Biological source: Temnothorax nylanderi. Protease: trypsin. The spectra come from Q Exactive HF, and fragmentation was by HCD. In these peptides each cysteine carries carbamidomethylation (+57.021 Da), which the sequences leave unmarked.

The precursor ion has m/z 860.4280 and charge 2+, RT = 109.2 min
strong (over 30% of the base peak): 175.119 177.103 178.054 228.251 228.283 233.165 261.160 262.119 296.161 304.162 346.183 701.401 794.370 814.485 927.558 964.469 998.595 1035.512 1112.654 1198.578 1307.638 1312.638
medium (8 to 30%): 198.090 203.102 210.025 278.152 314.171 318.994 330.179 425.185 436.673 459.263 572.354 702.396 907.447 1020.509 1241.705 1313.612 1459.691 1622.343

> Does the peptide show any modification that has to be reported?
No, none.

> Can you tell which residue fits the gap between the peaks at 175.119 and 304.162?
Here the gap is 129.043, a match for glutamate (E) with its residue mass of 129.043.

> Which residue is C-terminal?
The residue is arginine (R).

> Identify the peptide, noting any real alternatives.
FLFNYAGIEFVDER (99%)

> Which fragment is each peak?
{"y1": 175.119, "y2": 304.162, "y6": 794.370, "y7": 907.447, "y8": 964.469, "y9": 1035.512, "y10": 1198.578, "y12": 1459.691, "b2": 261.160, "a2": 233.165, "int(FN)": 262.119, "int(FNY)": 425.185}

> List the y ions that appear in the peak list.
y1, y2, y6, y7, y8, y9, y10 and y12.

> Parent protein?
glutathione transferase (LOC112454031, A0A6J1PMR4, Temnothorax curvispinosus), residues 20 to 33; the same sequence is also encoded elsewhere (other genes: 1).